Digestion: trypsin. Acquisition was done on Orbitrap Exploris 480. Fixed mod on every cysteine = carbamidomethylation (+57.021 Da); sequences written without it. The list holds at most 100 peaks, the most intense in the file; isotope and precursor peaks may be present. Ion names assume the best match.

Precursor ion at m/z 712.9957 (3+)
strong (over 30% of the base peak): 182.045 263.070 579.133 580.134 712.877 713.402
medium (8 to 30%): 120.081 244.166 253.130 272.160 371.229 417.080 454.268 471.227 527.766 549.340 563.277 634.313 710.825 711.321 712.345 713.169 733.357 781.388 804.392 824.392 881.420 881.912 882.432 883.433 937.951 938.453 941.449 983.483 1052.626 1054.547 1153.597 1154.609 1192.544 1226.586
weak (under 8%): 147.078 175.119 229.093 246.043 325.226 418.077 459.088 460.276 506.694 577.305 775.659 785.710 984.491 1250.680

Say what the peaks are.
175.119 y_1; 563.277 y_5; 634.313 y_6; 781.388 y_7; 882.432 y_8; 983.483 y_9; 1226.586 y_11; 710.825 y_13++; 824.392 y_15++; 881.420 y_16++; 937.951 y_17++; 263.070 b_2; 120.081 immonium F; 711.321 y_13++ isotope; 883.433 y_8 isotope; 938.453 y_17++ isotope; 984.491 y_9 isotope

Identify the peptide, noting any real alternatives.
DM(ox)LNNIGHNETTFASTAER
Estimated probability: 90%

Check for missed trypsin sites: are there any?
No missed sites.

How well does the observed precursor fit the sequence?
The m/z should be 712.9920 in theory, so the error is +5.2 ppm.

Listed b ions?
b2.